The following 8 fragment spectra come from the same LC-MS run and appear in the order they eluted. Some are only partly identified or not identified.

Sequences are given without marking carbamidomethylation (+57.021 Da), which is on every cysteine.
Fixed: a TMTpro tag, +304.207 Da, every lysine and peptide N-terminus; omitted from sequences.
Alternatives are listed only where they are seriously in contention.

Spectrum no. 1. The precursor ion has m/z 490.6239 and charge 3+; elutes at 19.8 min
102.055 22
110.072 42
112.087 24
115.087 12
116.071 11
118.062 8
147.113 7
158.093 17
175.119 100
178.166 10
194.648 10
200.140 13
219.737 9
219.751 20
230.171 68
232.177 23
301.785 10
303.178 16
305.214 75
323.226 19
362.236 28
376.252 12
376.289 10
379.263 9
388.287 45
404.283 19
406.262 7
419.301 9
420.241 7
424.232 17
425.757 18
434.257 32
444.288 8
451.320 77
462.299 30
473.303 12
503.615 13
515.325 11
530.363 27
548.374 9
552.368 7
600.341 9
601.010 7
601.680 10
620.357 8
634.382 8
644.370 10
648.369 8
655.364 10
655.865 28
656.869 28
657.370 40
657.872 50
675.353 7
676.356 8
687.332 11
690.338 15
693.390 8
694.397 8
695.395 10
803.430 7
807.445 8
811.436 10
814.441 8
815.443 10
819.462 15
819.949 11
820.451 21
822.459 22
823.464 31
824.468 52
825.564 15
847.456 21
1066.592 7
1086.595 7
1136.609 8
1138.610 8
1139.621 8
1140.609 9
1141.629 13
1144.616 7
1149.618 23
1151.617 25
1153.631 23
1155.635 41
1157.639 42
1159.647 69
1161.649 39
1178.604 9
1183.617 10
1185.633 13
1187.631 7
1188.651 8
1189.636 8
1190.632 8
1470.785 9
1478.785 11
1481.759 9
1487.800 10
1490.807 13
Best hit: VSEGKGER
Chance of being right: 0.80
Other contenders: another sequence or form [0.20]
Precursor neutral mass: 1468.850 Da
Assigned peaks:
- 175.119: y1
- 305.214: whole tag
- 112.087: imm(R-NH3)
- 102.055: imm(E)
- 404.283: b1
- 425.757: y5(2+)
- 158.093: y1-NH3
- 473.303: b2-H2O
- 376.289: a1
- 620.357: b3

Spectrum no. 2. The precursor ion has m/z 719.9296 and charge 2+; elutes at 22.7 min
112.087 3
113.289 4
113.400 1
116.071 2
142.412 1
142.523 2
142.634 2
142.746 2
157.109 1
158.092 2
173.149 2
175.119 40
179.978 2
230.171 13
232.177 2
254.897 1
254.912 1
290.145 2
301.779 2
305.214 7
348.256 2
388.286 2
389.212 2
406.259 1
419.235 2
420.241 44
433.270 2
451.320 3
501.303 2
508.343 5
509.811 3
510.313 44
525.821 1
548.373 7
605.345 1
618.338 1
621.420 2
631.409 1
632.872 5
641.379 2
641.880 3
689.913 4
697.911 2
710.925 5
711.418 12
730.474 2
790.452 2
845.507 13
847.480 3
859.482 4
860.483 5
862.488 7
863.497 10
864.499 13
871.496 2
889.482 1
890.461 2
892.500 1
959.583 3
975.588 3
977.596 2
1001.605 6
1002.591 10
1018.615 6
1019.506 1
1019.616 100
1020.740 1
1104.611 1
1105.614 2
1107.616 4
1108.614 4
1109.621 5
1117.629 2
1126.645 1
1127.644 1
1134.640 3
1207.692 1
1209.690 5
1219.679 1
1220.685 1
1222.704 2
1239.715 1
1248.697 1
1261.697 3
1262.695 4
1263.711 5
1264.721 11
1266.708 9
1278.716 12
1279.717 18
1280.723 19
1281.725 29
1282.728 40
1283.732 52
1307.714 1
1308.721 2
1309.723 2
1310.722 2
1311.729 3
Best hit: DPTKVDR
Chance of being right: 0.80
Other contenders: another sequence or form [0.20]
Precursor neutral mass: 1437.845 Da
Assigned peaks:
- 1019.616: y6
- 420.241: b1
- 510.313: y6(2+)
- 175.119: y1
- 845.507: internal PTKVD
- 711.418: p-NH3(2+)
- 1264.721: b6
- 1002.591: y6-NH3
- 305.214: whole tag
- 1001.605: y6-H2O
- 710.925: p-H2O(2+)
- 632.872: b6(2+)
- 112.087: imm(R-NH3)
- 501.303: y6-H2O(2+)
- 389.212: y3
- 730.474: internal PTKV
- 158.092: y1-NH3
- 290.145: y2
- 525.821: b4(2+)
- 631.409: internal PTK
- 618.338: b3
- 157.109: y1-H2O

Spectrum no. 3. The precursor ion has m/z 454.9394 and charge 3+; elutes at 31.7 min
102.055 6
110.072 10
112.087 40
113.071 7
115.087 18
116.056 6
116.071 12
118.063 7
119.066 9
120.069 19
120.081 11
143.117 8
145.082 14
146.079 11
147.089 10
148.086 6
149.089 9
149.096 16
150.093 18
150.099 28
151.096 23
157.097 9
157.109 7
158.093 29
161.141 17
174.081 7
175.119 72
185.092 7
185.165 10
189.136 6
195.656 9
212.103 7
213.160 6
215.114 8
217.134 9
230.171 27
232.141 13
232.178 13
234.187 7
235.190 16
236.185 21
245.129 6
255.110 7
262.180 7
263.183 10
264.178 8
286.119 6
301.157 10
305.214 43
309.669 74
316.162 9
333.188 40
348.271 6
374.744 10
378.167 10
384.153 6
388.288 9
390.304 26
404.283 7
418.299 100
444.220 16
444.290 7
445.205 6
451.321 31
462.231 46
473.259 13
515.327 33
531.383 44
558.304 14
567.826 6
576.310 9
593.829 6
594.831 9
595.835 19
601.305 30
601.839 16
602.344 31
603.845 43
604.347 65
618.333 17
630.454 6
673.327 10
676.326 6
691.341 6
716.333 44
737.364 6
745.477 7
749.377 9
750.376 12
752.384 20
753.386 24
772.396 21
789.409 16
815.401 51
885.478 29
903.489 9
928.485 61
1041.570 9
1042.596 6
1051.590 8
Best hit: IIVDRETGR
Chance of being right: 0.99
Calculated monoisotopic mass: 1361.7952 Da
Precursor error: +0.9 ppm
Matched intensity: 46%
Bond coverage: 8 of 8
Precursor neutral mass: 1361.796 Da
Assigned peaks:
- 418.299: b1
- 309.669: y5(2+)
- 175.119: y1
- 928.485: y8-NH3
- 815.401: y7-NH3
- 462.231: y4
- 531.383: b2
- 716.333: y6-NH3
- 305.214: whole tag
- 333.188: y3
- 112.087: imm(R-NH3)
- 601.305: y5-NH3
- 158.093: y1-NH3
- 390.304: a1
- 618.333: y5
- 444.220: y4-H2O
- 232.141: y2
- 473.259: y8(2+)
- 185.165: internal IV-CO
- 301.157: y5-NH3(2+)
- 316.162: y3-NH3
- 215.114: y2-NH3
- 157.109: y1-H2O
- 745.477: b4
- 213.160: internal IV
- 102.055: imm(E)
- 630.454: b3
- 445.205: y4-NH3

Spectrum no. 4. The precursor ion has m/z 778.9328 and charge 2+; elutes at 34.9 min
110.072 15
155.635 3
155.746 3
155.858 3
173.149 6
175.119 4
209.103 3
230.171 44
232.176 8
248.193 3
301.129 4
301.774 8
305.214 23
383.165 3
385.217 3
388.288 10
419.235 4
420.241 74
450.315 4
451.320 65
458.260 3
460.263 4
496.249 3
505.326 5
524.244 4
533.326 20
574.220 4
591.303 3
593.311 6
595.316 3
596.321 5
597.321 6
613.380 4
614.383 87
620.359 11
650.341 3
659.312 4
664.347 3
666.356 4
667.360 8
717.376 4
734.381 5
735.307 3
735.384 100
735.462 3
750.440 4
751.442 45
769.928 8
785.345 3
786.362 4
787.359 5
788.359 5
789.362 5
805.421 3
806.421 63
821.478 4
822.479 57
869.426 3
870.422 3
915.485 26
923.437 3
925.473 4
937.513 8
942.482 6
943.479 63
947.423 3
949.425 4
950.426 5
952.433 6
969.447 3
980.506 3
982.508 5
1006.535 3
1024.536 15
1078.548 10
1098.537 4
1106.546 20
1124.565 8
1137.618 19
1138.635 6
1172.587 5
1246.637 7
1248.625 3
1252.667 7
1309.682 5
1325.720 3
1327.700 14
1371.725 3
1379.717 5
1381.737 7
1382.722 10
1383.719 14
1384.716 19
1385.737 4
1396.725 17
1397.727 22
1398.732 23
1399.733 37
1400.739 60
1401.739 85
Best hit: DISDAHYK
Chance of being right: 0.99
Calculated monoisotopic mass: 1555.8492 Da
Precursor error: +1.2 ppm
Matched intensity: 55%
Bond coverage: 7 of 7
Precursor neutral mass: 1555.851 Da
Assigned peaks:
- 735.384: b4
- 614.383: y2
- 420.241: b1
- 451.320: y1
- 806.421: b5
- 943.479: b6
- 822.479: y4
- 751.442: y3
- 915.485: a6
- 305.214: whole tag
- 1106.546: b7
- 533.326: b2
- 1137.618: y7
- 110.072: imm(H)
- 1024.536: y6
- 620.359: b3
- 1078.548: a7
- 937.513: y5
- 769.928: p-H2O(2+)
- 505.326: a2
- 925.473: b6-H2O
- 717.376: b4-H2O
- 301.129: internal HY
- 209.103: internal AH
- 1006.535: y6-H2O

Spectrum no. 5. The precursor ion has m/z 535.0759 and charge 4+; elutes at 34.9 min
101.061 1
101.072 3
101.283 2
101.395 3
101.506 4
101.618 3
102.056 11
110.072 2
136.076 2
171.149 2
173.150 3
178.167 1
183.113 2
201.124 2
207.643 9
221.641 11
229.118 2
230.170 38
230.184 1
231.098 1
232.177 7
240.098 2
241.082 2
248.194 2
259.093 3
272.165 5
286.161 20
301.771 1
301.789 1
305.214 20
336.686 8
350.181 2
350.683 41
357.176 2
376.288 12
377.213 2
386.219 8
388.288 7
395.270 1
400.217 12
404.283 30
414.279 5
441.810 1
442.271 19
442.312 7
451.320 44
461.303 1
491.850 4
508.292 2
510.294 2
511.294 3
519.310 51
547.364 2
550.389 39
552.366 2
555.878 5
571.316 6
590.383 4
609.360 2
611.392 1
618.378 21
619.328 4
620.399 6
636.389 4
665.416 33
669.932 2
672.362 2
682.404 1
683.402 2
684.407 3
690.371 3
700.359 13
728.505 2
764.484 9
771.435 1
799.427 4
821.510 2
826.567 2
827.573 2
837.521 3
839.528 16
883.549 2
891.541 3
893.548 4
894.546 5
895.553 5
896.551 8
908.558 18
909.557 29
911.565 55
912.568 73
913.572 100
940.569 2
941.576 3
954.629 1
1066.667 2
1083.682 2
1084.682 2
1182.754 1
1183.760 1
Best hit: HEEVVEQVKK
Chance of being right: 0.99
Calculated monoisotopic mass: 2136.2724 Da
Precursor error: +1.0 ppm
Matched intensity: 26%
Bond coverage: 9 of 9
Precursor neutral mass: 2136.274 Da
Assigned peaks:
- 451.320: y1
- 350.683: b3(2+)
- 305.214: whole tag
- 286.161: b2(2+)
- 442.271: b1
- 700.359: b3
- 400.217: b4(2+)
- 102.056: imm(E)
- 221.641: b1(2+)
- 442.312: y2(2+)
- 620.399: y5(2+)
- 571.316: b2
- 414.279: a1
- 555.878: y4(2+)
- 491.850: y3(2+)
- 799.427: b4
- 619.328: b8-NH3(2+)
- 101.072: imm(Q)
- 110.072: imm(H)
- 669.932: y6(2+)
- 547.364: y4-NH3(2+)
- 357.176: internal VEQ
- 672.362: a3
- 611.392: y5-H2O(2+)
- 771.435: a4

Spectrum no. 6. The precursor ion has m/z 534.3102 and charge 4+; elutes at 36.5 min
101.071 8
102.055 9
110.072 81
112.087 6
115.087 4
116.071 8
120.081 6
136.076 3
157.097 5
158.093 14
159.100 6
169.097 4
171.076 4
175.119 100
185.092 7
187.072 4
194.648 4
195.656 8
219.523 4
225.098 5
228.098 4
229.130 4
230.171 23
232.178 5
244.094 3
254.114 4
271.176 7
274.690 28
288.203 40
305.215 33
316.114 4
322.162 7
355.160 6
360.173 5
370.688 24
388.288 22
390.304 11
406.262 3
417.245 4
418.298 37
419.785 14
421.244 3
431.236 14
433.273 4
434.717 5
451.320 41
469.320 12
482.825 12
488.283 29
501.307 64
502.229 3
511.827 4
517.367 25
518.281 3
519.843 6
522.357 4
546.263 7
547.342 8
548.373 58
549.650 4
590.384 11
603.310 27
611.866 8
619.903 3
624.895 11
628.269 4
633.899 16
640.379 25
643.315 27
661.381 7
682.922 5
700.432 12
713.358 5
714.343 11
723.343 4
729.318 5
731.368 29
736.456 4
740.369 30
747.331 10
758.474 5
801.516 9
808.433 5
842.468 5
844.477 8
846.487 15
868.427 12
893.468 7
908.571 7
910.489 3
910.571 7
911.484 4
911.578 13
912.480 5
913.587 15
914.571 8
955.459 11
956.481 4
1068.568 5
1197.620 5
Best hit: TKVELSHQDAELR
Chance of being right: 0.99
Calculated monoisotopic mass: 2133.2039 Da
Precursor error: +3.6 ppm
Matched intensity: 39%
Bond coverage: 11 of 12
Precursor neutral mass: 2133.212 Da
Assigned peaks:
- 175.119: y1
- 110.072: imm(H)
- 288.203: y2
- 305.215: whole tag
- 731.368: y6
- 488.283: y4
- 603.310: y5
- 633.899: b6(2+)
- 419.785: b2(2+)
- 158.093: y1-NH3
- 469.320: b3(2+)
- 868.427: y7
- 955.459: y8
- 590.384: b5(2+)
- 624.895: b6-H2O(2+)
- 714.343: y6-NH3
- 102.055: imm(E)
- 101.071: imm(Q)
- 271.176: y2-NH3
- 112.087: imm(R-NH3)
- 434.717: y7(2+)
- 713.358: y6-H2O
- 549.650: b9(3+)
- 417.245: y3
- 316.114: internal DAE
- 406.262: b1

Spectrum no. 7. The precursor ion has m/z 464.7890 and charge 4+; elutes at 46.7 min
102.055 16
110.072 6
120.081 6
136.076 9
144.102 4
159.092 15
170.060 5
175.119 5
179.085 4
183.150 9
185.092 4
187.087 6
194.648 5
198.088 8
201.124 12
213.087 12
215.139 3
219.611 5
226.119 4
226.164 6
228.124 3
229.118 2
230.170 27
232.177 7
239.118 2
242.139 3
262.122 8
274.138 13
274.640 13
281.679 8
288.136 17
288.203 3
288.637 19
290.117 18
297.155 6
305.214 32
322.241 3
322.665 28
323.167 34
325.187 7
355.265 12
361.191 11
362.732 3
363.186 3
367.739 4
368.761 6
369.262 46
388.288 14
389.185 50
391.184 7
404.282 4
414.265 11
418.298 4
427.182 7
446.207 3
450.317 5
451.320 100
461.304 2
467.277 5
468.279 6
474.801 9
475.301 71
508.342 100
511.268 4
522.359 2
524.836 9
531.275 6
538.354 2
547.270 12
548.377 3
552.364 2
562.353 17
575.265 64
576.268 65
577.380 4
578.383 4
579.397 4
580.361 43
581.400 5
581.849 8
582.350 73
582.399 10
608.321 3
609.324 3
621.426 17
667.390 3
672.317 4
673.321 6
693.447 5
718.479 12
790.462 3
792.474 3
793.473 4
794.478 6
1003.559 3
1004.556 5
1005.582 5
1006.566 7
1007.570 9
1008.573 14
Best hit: KPDVDIEK
Chance of being right: 0.99
Calculated monoisotopic mass: 1855.1236 Da
Precursor error: +1.7 ppm
Matched intensity: 33%
Bond coverage: 6 of 7
Precursor neutral mass: 1855.127 Da
Assigned peaks:
- 451.320: y1
- 582.350: b5(2+)
- 475.301: b3(2+)
- 369.262: b1(2+)
- 580.361: y2
- 305.214: whole tag
- 562.353: y2-H2O
- 102.055: imm(E)
- 524.836: b4(2+)
- 281.679: y2-H2O(2+)
- 427.182: internal PDVD
- 226.164: y1(2+)
- 1004.556: y6-H2O
- 693.447: y3
- 790.462: y4-H2O

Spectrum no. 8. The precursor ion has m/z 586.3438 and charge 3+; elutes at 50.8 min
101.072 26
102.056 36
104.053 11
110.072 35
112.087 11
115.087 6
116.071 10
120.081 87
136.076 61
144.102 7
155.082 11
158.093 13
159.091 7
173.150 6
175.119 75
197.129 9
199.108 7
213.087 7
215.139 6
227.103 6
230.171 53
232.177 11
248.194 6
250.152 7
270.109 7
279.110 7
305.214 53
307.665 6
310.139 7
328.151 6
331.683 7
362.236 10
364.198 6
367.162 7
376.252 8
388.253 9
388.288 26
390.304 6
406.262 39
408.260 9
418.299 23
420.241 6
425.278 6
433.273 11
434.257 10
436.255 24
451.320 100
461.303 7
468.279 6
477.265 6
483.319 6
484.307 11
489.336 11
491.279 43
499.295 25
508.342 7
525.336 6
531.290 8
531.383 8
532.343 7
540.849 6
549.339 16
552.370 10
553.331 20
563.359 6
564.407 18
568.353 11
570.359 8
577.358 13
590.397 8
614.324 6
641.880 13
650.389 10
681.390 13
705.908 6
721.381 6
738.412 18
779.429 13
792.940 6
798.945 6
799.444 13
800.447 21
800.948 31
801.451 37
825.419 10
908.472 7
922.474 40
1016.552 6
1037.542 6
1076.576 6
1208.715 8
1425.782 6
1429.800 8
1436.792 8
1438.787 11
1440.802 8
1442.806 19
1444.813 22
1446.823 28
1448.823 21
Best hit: MLTEEELKR
Chance of being right: 0.90
Calculated monoisotopic mass: 1756.0050 Da
Precursor error: +2.6 ppm
Matched intensity: 18%
Bond coverage: 6 of 8
Precursor neutral mass: 1756.010 Da
Assigned peaks:
- 175.119: y1
- 305.214: whole tag
- 102.056: imm(E)
- 436.255: b1
- 549.339: b2
- 158.093: y1-NH3
- 779.429: b4
- 112.087: imm(R-NH3)
- 104.053: imm(M)
- 650.389: b3
- 408.260: a1
- 590.397: y2-NH3
- 908.472: b5
- 425.278: y4(2+)

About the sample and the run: The sample is from Arabidopsis thaliana. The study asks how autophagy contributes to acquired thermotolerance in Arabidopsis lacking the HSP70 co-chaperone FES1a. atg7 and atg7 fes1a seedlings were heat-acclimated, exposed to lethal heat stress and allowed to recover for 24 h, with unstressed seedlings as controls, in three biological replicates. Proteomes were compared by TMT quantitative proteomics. Sample details: material: seedlings; medium: MS solid medium. Enzyme: trypsin. Data were collected with HCD fragmentation on Q Exactive HF.